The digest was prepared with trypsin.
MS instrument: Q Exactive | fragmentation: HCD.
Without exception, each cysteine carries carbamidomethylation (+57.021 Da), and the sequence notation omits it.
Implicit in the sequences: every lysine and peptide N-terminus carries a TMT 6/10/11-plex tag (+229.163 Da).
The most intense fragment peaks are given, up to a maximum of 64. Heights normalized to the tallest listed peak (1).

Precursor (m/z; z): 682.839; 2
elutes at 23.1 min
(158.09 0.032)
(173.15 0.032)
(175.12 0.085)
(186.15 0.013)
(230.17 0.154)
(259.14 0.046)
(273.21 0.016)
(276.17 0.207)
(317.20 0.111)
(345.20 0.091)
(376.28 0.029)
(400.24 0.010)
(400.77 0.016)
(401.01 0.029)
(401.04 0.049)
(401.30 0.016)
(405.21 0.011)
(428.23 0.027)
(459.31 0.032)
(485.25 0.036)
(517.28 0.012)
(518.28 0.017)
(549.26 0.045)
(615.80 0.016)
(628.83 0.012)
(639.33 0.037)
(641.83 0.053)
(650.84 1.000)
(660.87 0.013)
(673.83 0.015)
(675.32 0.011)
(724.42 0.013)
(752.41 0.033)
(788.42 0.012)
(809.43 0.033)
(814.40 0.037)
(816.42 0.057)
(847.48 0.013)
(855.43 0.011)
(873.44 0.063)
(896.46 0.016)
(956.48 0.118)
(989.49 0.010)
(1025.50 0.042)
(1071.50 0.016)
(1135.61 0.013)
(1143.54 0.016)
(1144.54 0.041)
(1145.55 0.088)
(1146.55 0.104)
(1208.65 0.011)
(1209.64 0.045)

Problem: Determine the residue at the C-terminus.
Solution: Arginine, symbol R.

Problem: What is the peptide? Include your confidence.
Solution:
1) DM[Oxidation]GPGLGSETR 0.99

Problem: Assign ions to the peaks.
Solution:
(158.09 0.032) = y1-NH3
(173.15 0.032) = n/a
(175.12 0.085) = y1
(186.15 0.013) = n/a
(230.17 0.154) = intact tag
(259.14 0.046) = y2-NH3
(273.21 0.016) = n/a
(276.17 0.207) = y2
(317.20 0.111) = a1
(345.20 0.091) = b1
(376.28 0.029) = n/a
(400.24 0.010) = n/a
(400.77 0.016) = n/a
(401.01 0.029) = n/a
(401.04 0.049) = n/a
(401.30 0.016) = n/a
(405.21 0.011) = y3
(428.23 0.027) = b2-CH4SO
(459.31 0.032) = n/a
(485.25 0.036) = b3-CH4SO
(517.28 0.012) = n/a
(518.28 0.017) = n/a
(549.26 0.045) = b3
(615.80 0.016) = n/a
(628.83 0.012) = n/a
(639.33 0.037) = b5-CH4SO
(641.83 0.053) = n/a
(650.84 1.000) = precursor-CH4SO++
(660.87 0.013) = n/a
(673.83 0.015) = precursor-H2O++
(675.32 0.011) = n/a
(724.42 0.013) = n/a
(752.41 0.033) = b6-CH4SO
(788.42 0.012) = a6
(809.43 0.033) = b7-CH4SO
(814.40 0.037) = n/a
(816.42 0.057) = b6
(847.48 0.013) = n/a
(855.43 0.011) = b7-H2O
(873.44 0.063) = b7
(896.46 0.016) = b8-CH4SO
(956.48 0.118) = y10-CH4SO
(989.49 0.010) = n/a
(1025.50 0.042) = n/a
(1071.50 0.016) = b9-H2O
(1135.61 0.013) = n/a
(1143.54 0.016) = n/a
(1144.54 0.041) = n/a
(1145.55 0.088) = n/a
(1146.55 0.104) = n/a
(1208.65 0.011) = n/a
(1209.64 0.045) = n/a